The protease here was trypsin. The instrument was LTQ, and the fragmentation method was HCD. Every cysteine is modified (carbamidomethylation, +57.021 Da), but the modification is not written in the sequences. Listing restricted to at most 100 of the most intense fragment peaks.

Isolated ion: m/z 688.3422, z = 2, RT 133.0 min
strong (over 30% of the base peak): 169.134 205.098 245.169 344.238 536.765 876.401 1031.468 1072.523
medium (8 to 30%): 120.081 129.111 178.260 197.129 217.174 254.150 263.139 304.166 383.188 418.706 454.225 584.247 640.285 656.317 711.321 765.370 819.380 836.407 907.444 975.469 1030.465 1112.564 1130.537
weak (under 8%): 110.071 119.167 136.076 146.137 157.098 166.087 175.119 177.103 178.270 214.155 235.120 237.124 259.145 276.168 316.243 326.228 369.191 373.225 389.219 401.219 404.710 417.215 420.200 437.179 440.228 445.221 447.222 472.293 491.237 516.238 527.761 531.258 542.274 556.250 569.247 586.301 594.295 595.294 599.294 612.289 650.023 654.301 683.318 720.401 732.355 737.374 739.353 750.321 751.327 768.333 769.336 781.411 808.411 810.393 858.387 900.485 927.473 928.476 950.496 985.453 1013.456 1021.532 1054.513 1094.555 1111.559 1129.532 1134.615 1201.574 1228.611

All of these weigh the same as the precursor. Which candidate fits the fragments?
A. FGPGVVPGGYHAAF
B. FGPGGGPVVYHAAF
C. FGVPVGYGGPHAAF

C, i.e. FGVPVGYGGPHAAF.

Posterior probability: 99%
Fragment ions:
- y11, 1072.523
- y9, 876.401
- y11^2, 536.765
- b2, 205.098
- y10, 975.469
- y7, 656.317
- y8, 819.380
- immonium F, 120.081
- b3, 304.166
- GVP internal, 254.150
- y5, 542.274
- y6, 599.294
- b4, 401.219
- y1, 166.087
- PVGY internal, 417.215
- a4, 373.225
- a2, 177.103
- y2, 237.124
- a3, 276.168
- y12^2, 586.301
- y13, 1228.611
- y4, 445.221
- immonium H, 110.071
- PVGYGG internal, 531.258
- immonium Y, 136.076